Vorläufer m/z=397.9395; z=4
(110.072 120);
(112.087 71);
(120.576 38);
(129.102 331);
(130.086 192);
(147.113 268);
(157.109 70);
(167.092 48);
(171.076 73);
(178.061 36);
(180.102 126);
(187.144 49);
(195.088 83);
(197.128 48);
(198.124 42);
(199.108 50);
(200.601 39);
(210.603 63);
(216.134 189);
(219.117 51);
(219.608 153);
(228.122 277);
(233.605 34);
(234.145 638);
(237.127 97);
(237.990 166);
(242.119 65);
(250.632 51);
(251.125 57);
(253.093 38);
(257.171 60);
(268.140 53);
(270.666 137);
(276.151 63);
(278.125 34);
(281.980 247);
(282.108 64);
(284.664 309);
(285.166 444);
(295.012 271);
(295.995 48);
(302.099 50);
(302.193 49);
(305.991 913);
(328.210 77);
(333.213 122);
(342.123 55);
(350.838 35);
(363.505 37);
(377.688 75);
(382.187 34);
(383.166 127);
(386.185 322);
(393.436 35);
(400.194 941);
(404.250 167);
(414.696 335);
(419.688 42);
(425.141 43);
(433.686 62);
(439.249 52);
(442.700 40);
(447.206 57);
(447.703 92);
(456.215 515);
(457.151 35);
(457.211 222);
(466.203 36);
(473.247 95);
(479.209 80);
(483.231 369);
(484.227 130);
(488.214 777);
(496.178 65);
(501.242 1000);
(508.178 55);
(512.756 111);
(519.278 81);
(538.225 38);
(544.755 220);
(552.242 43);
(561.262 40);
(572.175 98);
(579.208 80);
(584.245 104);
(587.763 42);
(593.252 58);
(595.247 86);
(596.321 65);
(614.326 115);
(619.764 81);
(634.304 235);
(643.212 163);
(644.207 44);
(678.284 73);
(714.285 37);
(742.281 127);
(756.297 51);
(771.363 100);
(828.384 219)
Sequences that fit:
- RQDTLM[Oxidation]GHDDAVSK: 99%
Elemental formula: C63H105N21O25S
Precursor error: -1.4 ppm
Matched intensity: 63%
Protein match: Protein FAN (NSMAF, Q92636)
Species: Homo sapiens
Neutral mass: 1587.729 Da
Fragment matches: 110.072: immonium H | 112.087: immonium R-NH3 | 129.102: y1-H2O | 130.086: y1-NH3 | 147.113: y1 | 167.092: int(GH-CO) | 195.088: int(GH) | 200.601: b3(2+) | 216.134: y2-H2O | 234.145: y2 | 242.119: b4-H2O(2+) | 251.125: b4(2+) | 253.093: int(HD) | 257.171: a2 | 268.140: b2-NH3 | 285.166: b2 | 302.099: int(DDA) | 333.213: y3 | 342.123: int(M[Oxidation]GH) | 363.505: y10(3+) | 382.187: b3-H2O | 383.166: b3-NH3 | 386.185: y7(2+) | 393.436: parent-H2O(4+) | 400.194: b3 | 404.250: y4 | 414.696: y8(2+) | 425.141: int(GHDD) | 456.215: y9-CH4SO(2+) | 457.151: int(M[Oxidation]GHD) | 473.247: a4 | 479.209: y9-H2O(2+) | 483.231: b4-H2O | 488.214: y9(2+) | 501.242: b4 | 512.756: y10-CH4SO(2+) | 519.278: y5 | 544.755: y10(2+) | 584.245: b10-H2O(2+) | 593.252: b10(2+) | 596.321: b5-H2O | 614.326: b5 | 619.764: b11-H2O(2+) | 634.304: y6 | 771.363: y7 | 828.384: y8

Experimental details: Sample origin: Homo sapiens. The proteins had been digested by trypsin. Spectra were acquired by HCD fragmentation.